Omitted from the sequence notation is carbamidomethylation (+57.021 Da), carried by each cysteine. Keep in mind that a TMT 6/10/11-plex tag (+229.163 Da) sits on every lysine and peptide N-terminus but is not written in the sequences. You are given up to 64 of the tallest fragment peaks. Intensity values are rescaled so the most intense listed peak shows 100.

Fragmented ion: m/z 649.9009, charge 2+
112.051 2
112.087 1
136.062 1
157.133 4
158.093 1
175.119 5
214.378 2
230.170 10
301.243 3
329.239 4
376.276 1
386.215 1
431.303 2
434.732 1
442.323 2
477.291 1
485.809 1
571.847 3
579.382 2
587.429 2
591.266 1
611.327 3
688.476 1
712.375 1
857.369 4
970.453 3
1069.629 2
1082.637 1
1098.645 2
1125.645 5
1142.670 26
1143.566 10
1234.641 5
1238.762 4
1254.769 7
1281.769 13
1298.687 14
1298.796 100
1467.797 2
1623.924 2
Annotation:
| m/z | ion |
|---|---|
| 175.119 | y1 |
| 386.215 | y4 |
| 611.327 | y6 |
| 712.375 | y7 |
| 587.429 | b1 |
| 688.476 | b2 |
| 485.809 | b5 2+ |
| 158.093 | y1-NH3 |
| 477.291 | b5-NH3 2+ |
| 1298.796 | precursor |
| 112.087 | imm R-NH3 |
| 230.170 | tag ion |
Possible peptides:
#1 KTPQGPGR: 90%
Modifications: only the fixed ones
Chemical formula: C51[13C]8H101N15[15N]2O15
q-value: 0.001
Species: Homo sapiens
Neutral mass: 1297.787 Da

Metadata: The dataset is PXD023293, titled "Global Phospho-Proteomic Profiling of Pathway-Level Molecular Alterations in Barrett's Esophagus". Taxonomy: Homo sapiens. Recorded for this sample: material: esophageal biopsy; multiplexed: Barrett's esophagus, paired adjacent normal and non-Barrett's control biopsies. Enzyme used for proteolysis: trypsin. Instrument of acquisition: Q Exactive HF-X. These are deconvoluted peaks, so an ion of higher charge, the precursor included, can appear at its 1+ m/z.